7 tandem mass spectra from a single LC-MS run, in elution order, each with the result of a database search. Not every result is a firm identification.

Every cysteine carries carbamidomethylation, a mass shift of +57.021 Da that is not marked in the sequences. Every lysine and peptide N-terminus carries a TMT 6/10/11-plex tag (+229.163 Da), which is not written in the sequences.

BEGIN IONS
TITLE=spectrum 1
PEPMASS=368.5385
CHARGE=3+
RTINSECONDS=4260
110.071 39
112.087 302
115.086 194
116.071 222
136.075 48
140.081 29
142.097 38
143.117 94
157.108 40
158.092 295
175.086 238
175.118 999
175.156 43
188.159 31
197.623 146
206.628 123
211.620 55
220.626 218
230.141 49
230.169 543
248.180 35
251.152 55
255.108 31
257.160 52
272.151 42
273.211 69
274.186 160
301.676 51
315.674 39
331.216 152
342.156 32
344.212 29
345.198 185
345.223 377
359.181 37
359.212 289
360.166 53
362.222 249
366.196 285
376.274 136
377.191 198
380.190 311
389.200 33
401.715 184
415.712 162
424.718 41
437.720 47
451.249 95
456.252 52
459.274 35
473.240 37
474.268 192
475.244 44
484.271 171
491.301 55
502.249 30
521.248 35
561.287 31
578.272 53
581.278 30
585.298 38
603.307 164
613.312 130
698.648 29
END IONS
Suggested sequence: DREEAVR (95%)
Theoretical neutral mass: 1102.5934 Da
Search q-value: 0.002
Protein's organism: Chlamydomonas reinhardtii
Neutral mass: 1102.594 Da
Fragment matches:
175.118: y1
274.186: y2
345.223: y3
474.268: y4
603.307: y5
345.198: b1
251.152: b2 2+
315.674: b3 2+
380.190: b4 2+
415.712: b5 2+
157.108: y1-H2O
158.092: y1-NH3
257.160: y2-NH3
456.252: y4-H2O
585.298: y5-H2O
484.271: b2-NH3
613.312: b3-NH3
112.087: immonium R-NH3
230.169: intact tag

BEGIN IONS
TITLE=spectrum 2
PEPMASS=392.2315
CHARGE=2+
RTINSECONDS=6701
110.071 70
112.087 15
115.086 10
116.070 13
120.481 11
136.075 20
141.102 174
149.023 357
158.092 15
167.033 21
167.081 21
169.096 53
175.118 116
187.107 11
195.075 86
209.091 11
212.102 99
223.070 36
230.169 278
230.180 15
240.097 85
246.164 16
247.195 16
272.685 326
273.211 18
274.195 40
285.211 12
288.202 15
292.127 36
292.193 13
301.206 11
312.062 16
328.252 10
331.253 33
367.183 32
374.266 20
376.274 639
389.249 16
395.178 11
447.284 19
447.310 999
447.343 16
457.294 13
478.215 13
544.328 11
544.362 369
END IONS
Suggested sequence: no reliable match
Neutral mass: 782.448 Da

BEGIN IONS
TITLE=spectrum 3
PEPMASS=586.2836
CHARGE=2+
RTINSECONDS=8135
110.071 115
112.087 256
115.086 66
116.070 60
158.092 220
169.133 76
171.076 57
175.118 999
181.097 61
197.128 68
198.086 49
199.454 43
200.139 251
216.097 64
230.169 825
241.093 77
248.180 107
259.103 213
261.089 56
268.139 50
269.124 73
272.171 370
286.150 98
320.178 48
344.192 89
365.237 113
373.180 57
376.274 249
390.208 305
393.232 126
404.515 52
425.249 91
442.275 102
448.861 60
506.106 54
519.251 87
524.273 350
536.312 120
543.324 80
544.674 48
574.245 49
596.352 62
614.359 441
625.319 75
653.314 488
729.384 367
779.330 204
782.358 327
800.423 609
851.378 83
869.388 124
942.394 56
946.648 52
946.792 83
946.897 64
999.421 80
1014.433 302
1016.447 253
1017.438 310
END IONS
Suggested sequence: YMEESQR (90%)
Theoretical neutral mass: 1170.5542 Da
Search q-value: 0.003
Protein's organism: Chlamydomonas reinhardtii
Neutral mass: 1170.553 Da
Fragment matches:
175.118: y1
390.208: y3
519.251: y4
779.330: y6
393.232: b1
524.273: b2
653.314: b3
782.358: b4
869.388: b5
158.092: y1-NH3
286.150: y2-NH3
373.180: y3-NH3
851.378: b5-H2O
365.237: a1
625.319: a3
112.087: immonium R-NH3
230.169: intact tag

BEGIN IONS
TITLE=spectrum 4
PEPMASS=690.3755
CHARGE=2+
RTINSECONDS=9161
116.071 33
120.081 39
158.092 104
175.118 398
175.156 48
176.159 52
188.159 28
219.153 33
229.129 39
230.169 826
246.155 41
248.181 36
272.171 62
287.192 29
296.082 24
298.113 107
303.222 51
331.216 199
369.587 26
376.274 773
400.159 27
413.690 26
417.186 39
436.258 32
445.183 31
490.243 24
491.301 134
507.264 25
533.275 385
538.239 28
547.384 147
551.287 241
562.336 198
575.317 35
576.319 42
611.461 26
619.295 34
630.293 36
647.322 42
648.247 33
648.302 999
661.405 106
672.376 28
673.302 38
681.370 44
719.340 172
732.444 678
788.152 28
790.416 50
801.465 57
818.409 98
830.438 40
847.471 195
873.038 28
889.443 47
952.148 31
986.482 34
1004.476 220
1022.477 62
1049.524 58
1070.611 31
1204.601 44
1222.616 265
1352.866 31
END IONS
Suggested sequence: unknown
Neutral mass: 1378.736 Da
Seems to contain ions of: TSDNAVADK/2 at m/z 689.88, with y1 376.274, y2 491.301, b3 533.275, y3 562.336, b4 647.322, y4 661.405, y5 732.444

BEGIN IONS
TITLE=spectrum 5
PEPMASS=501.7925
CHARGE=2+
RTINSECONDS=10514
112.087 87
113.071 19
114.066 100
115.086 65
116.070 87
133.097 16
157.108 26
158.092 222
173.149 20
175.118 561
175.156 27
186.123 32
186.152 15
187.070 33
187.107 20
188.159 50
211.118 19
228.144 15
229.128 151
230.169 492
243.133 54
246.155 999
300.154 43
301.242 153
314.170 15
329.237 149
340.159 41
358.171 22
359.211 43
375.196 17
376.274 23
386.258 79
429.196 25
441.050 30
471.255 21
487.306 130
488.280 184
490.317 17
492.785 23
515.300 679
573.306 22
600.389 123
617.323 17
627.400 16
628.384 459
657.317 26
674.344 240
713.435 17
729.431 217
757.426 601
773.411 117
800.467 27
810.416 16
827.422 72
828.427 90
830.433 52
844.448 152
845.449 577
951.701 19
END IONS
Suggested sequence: VGELEAR (95%)
Theoretical neutral mass: 1001.5708 Da
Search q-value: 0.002
Protein's organism: Chlamydomonas reinhardtii
Neutral mass: 1001.570 Da
Fragment matches:
175.118: y1
246.155: y2
375.196: y3
488.280: y4
617.323: y5
674.344: y6
329.237: b1
386.258: b2
515.300: b3
628.384: b4
757.426: b5
157.108: y1-H2O
158.092: y1-NH3
228.144: y2-H2O
229.128: y2-NH3
358.171: y3-NH3
471.255: y4-NH3
657.317: y6-NH3
301.242: a1
487.306: a3
600.389: a4
729.431: a5
492.785: prec-H2O 2+
187.070: internal GE
243.133: internal EL
300.154: internal GEL
314.170: internal LEA
429.196: internal GELE
112.087: immonium R-NH3
230.169: intact tag

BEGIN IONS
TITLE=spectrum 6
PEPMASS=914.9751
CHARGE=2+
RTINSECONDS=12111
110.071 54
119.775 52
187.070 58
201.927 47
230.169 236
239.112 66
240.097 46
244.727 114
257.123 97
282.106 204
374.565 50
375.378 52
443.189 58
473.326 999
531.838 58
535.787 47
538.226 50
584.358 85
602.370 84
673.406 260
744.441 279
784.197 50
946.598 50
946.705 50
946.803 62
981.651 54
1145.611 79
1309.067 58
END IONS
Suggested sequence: none found
Neutral mass: 1827.936 Da

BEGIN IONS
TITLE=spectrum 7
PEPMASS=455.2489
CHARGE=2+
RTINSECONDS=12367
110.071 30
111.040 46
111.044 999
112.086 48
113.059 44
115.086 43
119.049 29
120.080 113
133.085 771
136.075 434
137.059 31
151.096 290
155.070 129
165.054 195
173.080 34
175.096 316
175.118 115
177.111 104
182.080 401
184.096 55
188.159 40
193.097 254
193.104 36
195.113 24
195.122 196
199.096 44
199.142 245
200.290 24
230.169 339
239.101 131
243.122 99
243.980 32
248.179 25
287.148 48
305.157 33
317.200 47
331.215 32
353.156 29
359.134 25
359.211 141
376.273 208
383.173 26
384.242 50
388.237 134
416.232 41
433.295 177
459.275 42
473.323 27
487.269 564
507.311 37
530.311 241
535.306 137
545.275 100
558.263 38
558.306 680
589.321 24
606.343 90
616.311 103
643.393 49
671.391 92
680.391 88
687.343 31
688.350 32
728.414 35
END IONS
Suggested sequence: SAAALM(ox)T (50%)
Neutral mass: 908.483 Da
Fragment matches:
317.200: b1
388.237: b2
459.275: b3
530.311: b4
643.393: b5
230.169: intact tag

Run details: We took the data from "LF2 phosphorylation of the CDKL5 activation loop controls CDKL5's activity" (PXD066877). The sample analysed here came from Chlamydomonas reinhardtii. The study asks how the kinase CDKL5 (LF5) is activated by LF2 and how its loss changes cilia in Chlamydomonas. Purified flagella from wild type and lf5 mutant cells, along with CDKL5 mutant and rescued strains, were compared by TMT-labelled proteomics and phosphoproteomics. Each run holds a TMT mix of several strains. The sample: method: TMT 6-plex, Q Exactive Plus. The digest was prepared with trypsin. The fragments were produced by HCD.